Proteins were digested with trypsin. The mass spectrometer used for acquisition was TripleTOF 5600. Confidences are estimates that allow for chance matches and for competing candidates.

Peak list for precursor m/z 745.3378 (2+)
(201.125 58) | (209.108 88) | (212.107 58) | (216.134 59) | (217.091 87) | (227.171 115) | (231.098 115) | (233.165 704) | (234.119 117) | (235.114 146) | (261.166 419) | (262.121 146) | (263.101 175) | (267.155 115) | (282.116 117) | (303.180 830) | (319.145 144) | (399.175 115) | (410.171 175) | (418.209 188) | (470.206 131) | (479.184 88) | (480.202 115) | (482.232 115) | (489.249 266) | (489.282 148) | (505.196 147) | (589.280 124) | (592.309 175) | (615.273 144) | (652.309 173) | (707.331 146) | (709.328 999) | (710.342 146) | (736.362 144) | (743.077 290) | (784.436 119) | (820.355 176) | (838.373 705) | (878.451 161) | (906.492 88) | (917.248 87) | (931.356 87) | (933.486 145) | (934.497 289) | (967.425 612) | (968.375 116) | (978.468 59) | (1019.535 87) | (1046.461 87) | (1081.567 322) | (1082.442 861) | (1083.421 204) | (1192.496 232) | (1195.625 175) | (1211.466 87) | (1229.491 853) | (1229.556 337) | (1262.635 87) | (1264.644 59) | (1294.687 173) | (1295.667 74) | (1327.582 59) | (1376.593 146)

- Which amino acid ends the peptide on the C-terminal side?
  R (arginine).

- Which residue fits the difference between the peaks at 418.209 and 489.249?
  The gap comes to 71.040. The residue that fits is alanine (A), residue mass 71.037.

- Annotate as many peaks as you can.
  233.165 = a2, 261.166 = b2, 303.180 = y2, 418.209 = y3, 479.184 = internal EEGY, 489.249 = y4, 615.273 = y10^2, 652.309 = b5, 709.328 = y6, 820.355 = b7-H2O, 838.373 = b7, 967.425 = y8, 1082.442 = y9, 1376.593 = y11

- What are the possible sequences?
  LFFDEEGYADQR, probability 99%

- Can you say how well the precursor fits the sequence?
  The calculated m/z is 745.3333, so the error is +6.0 ppm.

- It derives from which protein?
  N-acetylglucosamine-6-phosphate deacetylase (A0A8C7VRU3), residues 46 to 57 (other genes whose proteins hold it: 4).